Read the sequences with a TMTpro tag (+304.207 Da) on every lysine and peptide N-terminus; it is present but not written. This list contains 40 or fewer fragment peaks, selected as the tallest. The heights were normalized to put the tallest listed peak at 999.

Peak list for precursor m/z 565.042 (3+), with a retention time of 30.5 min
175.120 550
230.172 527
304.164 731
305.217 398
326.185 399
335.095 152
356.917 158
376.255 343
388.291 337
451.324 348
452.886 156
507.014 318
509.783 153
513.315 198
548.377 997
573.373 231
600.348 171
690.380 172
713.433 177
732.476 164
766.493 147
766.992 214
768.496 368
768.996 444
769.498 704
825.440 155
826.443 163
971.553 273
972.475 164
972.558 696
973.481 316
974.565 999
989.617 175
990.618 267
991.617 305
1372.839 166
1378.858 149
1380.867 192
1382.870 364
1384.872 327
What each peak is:
tag ion	305.217
b1	376.255
y1	451.324
b2	513.315
y2	548.377
b5++	573.373
b3	600.348
b4	713.433
ID: AHSLKPK
P(correct): 0.99
Close rivals: none found
Mods: only the fixed ones; Chemical formula: C59[13C]21H136N14[15N]6O18; Calculated mass: 1692.0868 Da; Intensity explained: 22%; Order taken from the database: none

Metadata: The specimen is from Mus musculus. Sample details: run type: fraction series; material: neocortex; fraction: basic pH fraction 30. Peptides were generated by digestion with trypsin. Precursors were fragmented using HCD; instrument: Orbitrap Exploris 480.